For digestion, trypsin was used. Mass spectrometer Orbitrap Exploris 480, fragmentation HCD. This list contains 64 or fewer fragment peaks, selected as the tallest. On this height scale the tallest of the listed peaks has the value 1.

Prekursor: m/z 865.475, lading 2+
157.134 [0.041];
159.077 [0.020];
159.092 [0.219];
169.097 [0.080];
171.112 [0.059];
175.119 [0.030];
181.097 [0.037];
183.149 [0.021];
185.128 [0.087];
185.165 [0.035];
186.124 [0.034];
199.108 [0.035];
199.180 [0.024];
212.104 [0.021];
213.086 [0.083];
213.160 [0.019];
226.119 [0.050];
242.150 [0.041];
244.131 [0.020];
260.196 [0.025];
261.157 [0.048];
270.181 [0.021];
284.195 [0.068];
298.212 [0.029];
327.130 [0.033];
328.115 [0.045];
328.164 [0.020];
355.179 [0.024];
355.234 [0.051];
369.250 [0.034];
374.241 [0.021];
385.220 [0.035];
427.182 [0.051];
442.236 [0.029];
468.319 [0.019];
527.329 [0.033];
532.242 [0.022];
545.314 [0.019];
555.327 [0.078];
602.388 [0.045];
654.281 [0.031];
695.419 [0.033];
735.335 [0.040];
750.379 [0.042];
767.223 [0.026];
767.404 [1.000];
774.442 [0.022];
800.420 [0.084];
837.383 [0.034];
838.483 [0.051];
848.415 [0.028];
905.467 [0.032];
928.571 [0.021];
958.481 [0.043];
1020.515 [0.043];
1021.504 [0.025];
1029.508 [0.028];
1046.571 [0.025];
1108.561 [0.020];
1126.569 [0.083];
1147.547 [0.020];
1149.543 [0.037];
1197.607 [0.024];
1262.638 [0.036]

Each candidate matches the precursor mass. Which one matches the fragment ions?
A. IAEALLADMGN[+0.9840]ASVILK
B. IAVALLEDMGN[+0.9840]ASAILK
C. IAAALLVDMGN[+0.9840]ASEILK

B
b and y ion matches: 2 for A, 11 for B and 2 for C.

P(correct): 98%
Peak assignments: 185.128: b2, 800.420: y16-NH3++, 284.195: b3, 355.234: b4, 602.388: y6, 1020.515: y10, 157.134: a2, 1149.543: y11, 1262.638: y12, 905.467: y9, 260.196: y2, 774.442: y8, 468.319: b5